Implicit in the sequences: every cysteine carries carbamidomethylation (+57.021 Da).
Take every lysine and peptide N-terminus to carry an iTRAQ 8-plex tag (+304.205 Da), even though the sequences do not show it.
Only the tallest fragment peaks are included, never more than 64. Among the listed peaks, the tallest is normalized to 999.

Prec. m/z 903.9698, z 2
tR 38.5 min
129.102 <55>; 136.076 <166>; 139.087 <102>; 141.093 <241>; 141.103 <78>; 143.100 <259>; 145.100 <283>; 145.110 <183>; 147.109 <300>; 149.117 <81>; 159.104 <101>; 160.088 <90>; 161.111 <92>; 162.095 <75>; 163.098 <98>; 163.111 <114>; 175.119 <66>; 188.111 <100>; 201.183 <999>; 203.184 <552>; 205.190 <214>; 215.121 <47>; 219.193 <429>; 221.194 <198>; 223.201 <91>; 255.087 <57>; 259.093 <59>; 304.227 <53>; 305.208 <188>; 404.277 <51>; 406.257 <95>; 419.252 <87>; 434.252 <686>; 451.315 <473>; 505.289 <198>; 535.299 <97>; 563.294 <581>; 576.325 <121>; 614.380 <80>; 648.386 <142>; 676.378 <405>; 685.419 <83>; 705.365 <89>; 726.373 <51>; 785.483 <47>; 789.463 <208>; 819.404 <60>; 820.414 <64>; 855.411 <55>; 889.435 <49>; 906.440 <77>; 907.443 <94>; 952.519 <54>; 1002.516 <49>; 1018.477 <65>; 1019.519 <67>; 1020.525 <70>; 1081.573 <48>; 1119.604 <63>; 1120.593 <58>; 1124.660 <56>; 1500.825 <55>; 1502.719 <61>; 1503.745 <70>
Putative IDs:
1) EEIIYECDK [secure, 99%]
Error: -4.4 ppm; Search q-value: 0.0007; Protein: C4b-binding protein alpha chain (C4BPA, P04003); Protein positions: 448-456; Taxon: Homo sapiens; Observed mass: 1805.925 Da; Order not fixed by the main ion series: C7-D8
Identified fragments: y1 at 451.315; y3 at 726.373; y4 at 855.411; y5 at 1018.477; b1 at 434.252; b2 at 563.294; b3 at 676.378; b4 at 789.463; b5 at 952.519; b6 at 1081.573; a1 at 406.257; a2 at 535.299; a3 at 648.386; imm Y at 136.076; cleaved tag at 305.208

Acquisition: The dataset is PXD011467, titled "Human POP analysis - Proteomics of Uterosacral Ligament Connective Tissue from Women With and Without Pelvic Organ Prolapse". Sample origin: Homo sapiens. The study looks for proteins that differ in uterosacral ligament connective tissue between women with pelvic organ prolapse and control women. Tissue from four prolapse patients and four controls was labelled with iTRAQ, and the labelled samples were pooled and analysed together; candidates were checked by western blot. Sample conditions: material: uterosacral ligament connective tissue. Digest: trypsin. Tandem mass spectra were obtained on Q Exactive.